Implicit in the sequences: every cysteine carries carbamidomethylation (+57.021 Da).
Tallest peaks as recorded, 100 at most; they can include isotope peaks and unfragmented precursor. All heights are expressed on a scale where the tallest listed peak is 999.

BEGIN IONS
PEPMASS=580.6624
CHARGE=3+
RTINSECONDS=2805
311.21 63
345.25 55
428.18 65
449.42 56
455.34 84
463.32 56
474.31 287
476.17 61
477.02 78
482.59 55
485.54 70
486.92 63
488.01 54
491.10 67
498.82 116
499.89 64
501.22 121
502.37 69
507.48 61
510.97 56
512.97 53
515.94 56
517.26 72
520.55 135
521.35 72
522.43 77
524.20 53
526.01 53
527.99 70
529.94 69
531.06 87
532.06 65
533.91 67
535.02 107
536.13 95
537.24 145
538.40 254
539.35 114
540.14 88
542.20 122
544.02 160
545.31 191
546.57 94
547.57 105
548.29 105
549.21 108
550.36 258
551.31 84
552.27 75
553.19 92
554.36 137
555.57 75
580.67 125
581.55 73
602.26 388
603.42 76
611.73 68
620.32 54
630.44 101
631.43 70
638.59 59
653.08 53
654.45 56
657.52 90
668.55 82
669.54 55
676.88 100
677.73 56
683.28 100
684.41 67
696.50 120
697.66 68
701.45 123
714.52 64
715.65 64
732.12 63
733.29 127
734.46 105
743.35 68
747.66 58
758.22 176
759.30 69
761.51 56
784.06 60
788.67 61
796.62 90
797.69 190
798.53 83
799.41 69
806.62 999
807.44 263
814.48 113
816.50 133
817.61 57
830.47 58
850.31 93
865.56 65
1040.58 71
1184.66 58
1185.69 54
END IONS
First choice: KPSDKPLCAIELLQK - 98%
Modifications: only the fixed ones | Chemical formula: C77H134N20O23S | Cleavages seen: 11 of 14 | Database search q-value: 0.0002 | Protein's organism: Saccharomyces cerevisiae | Observed mass: 1738.965 Da
Ions assigned:
ion	m/z
b4	428.18
y4	501.22
y5	630.44
b12++	676.88
y12++	714.52
b13++	733.29
y6	743.35
y13++	758.22
b14++ or y14-H2O++	797.69
y14++	806.62
y7	814.48
y10	1184.66
y10 iso1	1185.69

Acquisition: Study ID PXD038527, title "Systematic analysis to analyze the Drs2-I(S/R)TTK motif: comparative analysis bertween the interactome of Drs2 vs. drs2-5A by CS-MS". The analysed material came from Saccharomyces cerevisiae. The study examines which proteins bind the ISTTK motif in the N-terminal tail of the yeast flippase Drs2. GFP pull-downs after in vivo DSSO crosslinking compare the interactome of Drs2-GFP with that of the drs2-5A-GFP mutant (ISTTK replaced by AAAAA). Conditions of this sample: material: cells; treatment: DSSO crosslinking 2.5 mM; extract: GFP-Trap pull-down. enzyme=trypsin. The instrument in this experiment was LTQ Orbitrap Velos; ions were fragmented by CID. Fragment masses are of low resolution, good to about 0.5 m/z.